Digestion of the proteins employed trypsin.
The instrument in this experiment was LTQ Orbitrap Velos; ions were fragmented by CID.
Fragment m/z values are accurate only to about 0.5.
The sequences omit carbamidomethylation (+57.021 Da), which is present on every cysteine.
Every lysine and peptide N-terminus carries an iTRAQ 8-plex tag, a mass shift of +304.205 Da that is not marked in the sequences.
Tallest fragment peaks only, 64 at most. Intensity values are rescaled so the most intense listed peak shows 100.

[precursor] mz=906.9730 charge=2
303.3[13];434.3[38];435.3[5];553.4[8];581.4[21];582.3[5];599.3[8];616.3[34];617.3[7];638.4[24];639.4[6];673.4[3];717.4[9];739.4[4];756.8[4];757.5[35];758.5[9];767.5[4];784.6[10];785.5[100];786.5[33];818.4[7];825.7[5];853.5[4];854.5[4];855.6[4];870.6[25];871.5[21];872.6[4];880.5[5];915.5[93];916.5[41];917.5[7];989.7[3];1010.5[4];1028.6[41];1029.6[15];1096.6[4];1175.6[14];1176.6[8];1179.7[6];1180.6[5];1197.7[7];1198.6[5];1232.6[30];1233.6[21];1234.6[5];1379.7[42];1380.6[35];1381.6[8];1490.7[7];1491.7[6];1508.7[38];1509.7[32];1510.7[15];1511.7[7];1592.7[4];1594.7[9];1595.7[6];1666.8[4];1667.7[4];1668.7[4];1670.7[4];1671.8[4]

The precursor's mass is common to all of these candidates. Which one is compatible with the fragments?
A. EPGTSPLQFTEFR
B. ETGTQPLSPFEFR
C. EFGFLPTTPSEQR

C, namely EFGFLPTTPSEQR. Matched ions (b and y): 3 for A, 4 for B and 17 for C.

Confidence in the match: 0.99
Identified fragments:
m/z 785.5: b4
m/z 915.5: y8
m/z 1379.7: y12
m/z 1028.6: y9
m/z 916.5: y8 M+1
m/z 434.3: b1
m/z 1380.6: y12 M+1
m/z 757.5: a4
m/z 616.3: y5
m/z 786.5: b4 M+1
m/z 1232.6: y11
m/z 870.6: a5
m/z 638.4: b3
m/z 1233.6: y11 M+1
m/z 581.4: b2
m/z 1029.6: y9 M+1
m/z 1175.6: y10
m/z 303.3: y2
m/z 717.4: y6
m/z 1176.6: y10 M+1
m/z 553.4: a2
m/z 599.3: y5-NH3
m/z 617.3: y5 M+1
m/z 1197.7: b8
m/z 818.4: y7
m/z 639.4: b3 M+1
m/z 1179.7: b8-H2O
m/z 582.3: b2 M+1
m/z 1198.6: b8 M+1
m/z 1180.6: b8-H2O M+1
m/z 435.3: b1 M+1
m/z 880.5: b5-H2O
m/z 767.5: b4-H2O
m/z 1096.6: b7
m/z 1010.5: y9-H2O